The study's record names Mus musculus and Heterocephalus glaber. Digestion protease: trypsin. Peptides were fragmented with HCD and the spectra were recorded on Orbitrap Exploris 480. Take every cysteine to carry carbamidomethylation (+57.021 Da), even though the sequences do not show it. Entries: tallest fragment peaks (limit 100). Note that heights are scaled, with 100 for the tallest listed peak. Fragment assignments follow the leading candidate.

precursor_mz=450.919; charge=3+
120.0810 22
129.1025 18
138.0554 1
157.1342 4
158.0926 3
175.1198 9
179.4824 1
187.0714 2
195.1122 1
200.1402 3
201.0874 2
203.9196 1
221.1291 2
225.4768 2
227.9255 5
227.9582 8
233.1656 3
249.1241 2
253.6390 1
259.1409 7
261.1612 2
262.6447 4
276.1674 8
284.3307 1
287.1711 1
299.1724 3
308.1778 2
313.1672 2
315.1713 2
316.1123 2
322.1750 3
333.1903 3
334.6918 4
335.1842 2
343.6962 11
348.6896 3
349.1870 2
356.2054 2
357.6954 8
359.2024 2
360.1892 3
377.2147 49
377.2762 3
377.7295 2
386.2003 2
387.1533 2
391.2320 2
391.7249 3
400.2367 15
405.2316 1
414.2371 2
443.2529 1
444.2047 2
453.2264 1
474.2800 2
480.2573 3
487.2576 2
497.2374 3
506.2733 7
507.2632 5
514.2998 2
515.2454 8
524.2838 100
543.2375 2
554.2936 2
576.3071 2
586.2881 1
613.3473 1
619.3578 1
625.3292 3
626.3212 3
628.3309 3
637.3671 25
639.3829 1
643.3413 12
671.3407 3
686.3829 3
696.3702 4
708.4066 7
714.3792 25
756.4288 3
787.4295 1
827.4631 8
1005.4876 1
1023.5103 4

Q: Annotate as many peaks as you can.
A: 120.0810 is imm(F), 158.0926 is y_1-NH3, 175.1198 is y_1, 187.0714 is internal-GE, 200.1402 is b_2, 201.0874 is internal-EA, 221.1291 is internal-FT-CO, 233.1656 is internal-LF-CO, 249.1241 is internal-FT, 253.6390 is y_4-H2O^2+, 259.1409 is y_2-NH3, 261.1612 is internal-LF, 262.6447 is y_4^2+, 276.1674 is y_2, 313.1672 is b_6-H2O^2+, 316.1123 is internal-GEE, 322.1750 is b_6^2+, 348.6896 is b_7-H2O^2+, 357.6954 is b_7^2+, 359.2024 is y_3-H2O, 360.1892 is y_3-NH3, 377.2147 is y_3, 387.1533 is internal-GEEA, 405.2316 is b_8-H2O^2+, 414.2371 is b_8^2+, 506.2733 is y_4-H2O, 507.2632 is y_4-NH3, 514.2998 is b_5, 524.2838 is y_4, 576.3071 is y_10^2+, 619.3578 is y_5-H2O, 625.3292 is b_6-H2O, 626.3212 is b_6-NH3, 637.3671 is y_5, 643.3413 is b_6, 686.3829 is a_7, 696.3702 is b_7-H2O, 708.4066 is y_6, 714.3792 is b_7, 827.4631 is b_8, 1023.5103 is y_9

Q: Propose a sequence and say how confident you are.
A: AKKGEEALFTTR - 98%

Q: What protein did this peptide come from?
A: Translocation protein SEC62 (Sec62, A0AAX6NQB1, Heterocephalus glaber), residues 64 to 75; it is shared, with other genes numbering 2.

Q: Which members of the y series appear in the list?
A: y1, y2, y3, y4, y5, y6, y9 and y10.

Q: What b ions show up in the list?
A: b2, b5, b6, b7 and b8.